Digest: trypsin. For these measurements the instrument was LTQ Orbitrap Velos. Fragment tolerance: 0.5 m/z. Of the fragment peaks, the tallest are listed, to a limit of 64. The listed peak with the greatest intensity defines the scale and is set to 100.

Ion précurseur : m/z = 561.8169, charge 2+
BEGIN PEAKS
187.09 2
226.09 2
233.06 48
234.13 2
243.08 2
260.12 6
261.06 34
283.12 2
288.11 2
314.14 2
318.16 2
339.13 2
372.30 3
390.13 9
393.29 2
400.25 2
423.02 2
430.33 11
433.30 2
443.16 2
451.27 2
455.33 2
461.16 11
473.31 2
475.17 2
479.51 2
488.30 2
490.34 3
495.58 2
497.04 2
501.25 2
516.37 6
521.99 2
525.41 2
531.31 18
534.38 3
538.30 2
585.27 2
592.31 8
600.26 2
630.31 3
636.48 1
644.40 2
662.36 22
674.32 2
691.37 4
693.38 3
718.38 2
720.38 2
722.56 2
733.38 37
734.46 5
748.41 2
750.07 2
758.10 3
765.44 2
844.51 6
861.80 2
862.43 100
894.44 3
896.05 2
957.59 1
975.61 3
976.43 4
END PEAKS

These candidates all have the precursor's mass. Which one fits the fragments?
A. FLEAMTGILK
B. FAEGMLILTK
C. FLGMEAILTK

The answer is A. The counts of b and y ions that match are 15 for A, 4 for B and 7 for C.

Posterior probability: 99%
Marked peaks:
* 862.43 = y8
* 233.06 = a2
* 733.38 = y7
* 261.06 = b2
* 662.36 = y6
* 531.31 = y5
* 461.16 = b4
* 430.33 = y4
* 390.13 = b3
* 592.31 = b5
* 844.51 = y8-H2O
* 260.12 = y2
* 734.46 = y7 iso1
* 976.43 = b9
* 693.38 = b6
* 975.61 = y9
* 372.30 = b3-H2O
* 243.08 = b2-H2O
* 488.30 = y9++